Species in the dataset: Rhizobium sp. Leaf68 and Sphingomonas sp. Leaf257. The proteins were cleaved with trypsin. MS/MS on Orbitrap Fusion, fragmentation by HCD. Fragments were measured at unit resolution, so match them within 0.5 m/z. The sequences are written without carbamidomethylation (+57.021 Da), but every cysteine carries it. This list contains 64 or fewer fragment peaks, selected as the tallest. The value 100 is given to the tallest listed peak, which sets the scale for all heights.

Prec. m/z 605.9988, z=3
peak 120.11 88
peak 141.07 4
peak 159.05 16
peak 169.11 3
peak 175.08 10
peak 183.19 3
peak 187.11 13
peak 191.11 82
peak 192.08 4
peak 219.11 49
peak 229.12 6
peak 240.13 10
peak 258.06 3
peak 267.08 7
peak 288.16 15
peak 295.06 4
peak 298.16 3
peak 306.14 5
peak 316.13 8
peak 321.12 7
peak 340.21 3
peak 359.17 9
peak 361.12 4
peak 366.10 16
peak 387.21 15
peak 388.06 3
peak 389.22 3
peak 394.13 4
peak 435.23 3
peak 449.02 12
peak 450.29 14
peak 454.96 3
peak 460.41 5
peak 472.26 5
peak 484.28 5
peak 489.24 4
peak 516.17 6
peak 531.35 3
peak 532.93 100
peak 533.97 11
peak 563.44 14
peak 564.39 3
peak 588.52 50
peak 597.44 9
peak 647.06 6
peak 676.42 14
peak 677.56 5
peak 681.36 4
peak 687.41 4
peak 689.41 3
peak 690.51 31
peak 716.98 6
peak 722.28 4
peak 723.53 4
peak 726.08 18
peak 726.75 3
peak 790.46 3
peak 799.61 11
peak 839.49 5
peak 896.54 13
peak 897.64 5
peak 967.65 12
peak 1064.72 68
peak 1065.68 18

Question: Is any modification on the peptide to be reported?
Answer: None to report.

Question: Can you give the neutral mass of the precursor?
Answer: The expression (m/z − 1.00728) × 3 evaluates to 1814.975 Da.

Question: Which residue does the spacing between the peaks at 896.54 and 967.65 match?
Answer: The spacing comes out at 71.11. That corresponds to alanine (A), residue mass 71.04.

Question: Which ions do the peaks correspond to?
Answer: 175.08 [y1+ +R] | 450.29 [y3+ +FK] | 563.44 [y4+ +L] | 676.42 [y5+ +I] | 839.49 [y6+ +Y] | 896.54 [y7+ +G] | 449.02 [y7++] | 967.65 [y8+ +A] | 1064.72 [y9+ +P] | 532.93 [y9++] | 597.44 [y10++ +E] | 647.06 [y11++ +V] | 690.51 [y12++ +S] | 726.08 [y13++ +A] | 799.61 [y14++ +F] | 219.11 [b2+ +AF] | 366.10 [b3+ +F] | 489.24 [b10++] | 588.52 [y10-H2O++] | 790.46 [y14-H2O++] | 191.11 [a2+] | 120.11 [imm. F] | 564.39 [y4+ 13C] | 677.56 [y5+ 13C] | 897.64 [y7+ 13C] | 1065.68 [y9+ 13C]

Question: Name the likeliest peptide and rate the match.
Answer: AFFASVEPAGYILFKR
Match confidence: 99%
Lower-ranked matches: -

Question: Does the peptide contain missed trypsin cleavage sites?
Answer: The peptide has 1, after K15.

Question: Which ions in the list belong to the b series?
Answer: b2, b3 and b10.

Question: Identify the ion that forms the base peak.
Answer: The peak at m/z 532.93 is assigned to y9++, which represents the last 9 residues (PAGYILFKR), charge 2+.